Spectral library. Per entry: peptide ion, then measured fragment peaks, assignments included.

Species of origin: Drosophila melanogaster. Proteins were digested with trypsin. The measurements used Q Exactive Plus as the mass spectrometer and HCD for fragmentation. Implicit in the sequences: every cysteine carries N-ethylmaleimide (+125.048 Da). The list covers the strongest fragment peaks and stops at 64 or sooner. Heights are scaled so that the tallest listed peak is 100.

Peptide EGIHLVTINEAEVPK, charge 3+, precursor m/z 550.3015
120.081=39
129.103=21 = y1-H2O
130.086=5 = y1-NH3
136.076=16
147.113=16 = y1
169.134=10 = VP-CO internal
173.129=5 = VT-CO internal
175.119=7
183.149=7
187.144=17 = TI-CO internal
197.128=9 = VP internal
201.124=5 = VT internal
215.139=9 = TI internal
219.149=20
226.083=5 = NE-H2O internal
226.155=14 = y2-H2O
228.135=6 = IN internal
244.093=15 = NE internal
244.166=100 = y2
293.006=5
302.185=16
315.130=7 = NEA internal
343.233=12 = y3
357.701=7
366.214=5
366.706=16 = b7-H2O^2
376.677=10
386.223=5
391.209=5
403.983=10
404.986=21
419.204=11 = b4-H2O
421.994=8
422.996=23
437.215=9 = b4
444.172=21 = NEAE internal
459.033=14
472.278=14 = y4
477.044=17
504.294=5
521.292=7
522.305=5
532.288=21 = b5-H2O
541.328=5
543.245=9
543.315=35 = y5
579.828=5
592.296=5
621.372=5 = a6
631.357=21 = b6-H2O
636.372=6
649.367=20 = b6
663.333=5
672.357=23 = y6
691.889=6
700.890=12
714.394=30
732.404=46 = b7-H2O
750.416=41 = b7
769.375=13 = y7-NH3
786.400=50 = y7
797.368=6
845.488=10 = b8-H2O
977.542=6 = b9
Confidence in the match: 99%

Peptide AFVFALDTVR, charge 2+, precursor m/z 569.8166
84.045=6
84.081=6
86.097=100 = L/I immonium
87.056=4
91.272=3
97.168=6
97.172=4
101.071=3
102.055=5
110.072=10
120.081=61 = F immonium
120.085=4
128.107=3
129.102=7
130.065=4
130.086=4
131.082=18
136.076=6
147.113=9
157.134=3
159.076=20
173.129=25 = TV-CO internal
175.119=12 = y1
191.118=46 = a2
197.129=3
199.181=4
200.139=3
201.087=5
201.123=13 = TV internal
211.144=3
213.159=3
219.113=67 = b2
219.149=14 = FV-CO internal
233.165=10
247.144=8 = FV internal
260.196=3
273.160=4
288.119=6
309.174=6
318.181=20 = b3
349.168=5
375.236=11 = y3
393.249=3
411.227=4 = y7^2
465.251=3 = b4
490.262=13 = y4
520.288=4
521.284=14
603.347=15 = y5
617.341=21
634.367=19
674.383=36 = y6
701.394=5
731.385=10
747.451=7
782.444=5
807.464=5
821.451=69 = y7
846.412=7
853.480=13
920.519=23 = y8
936.504=8
959.494=5
982.524=6
Confidence in the match: 99%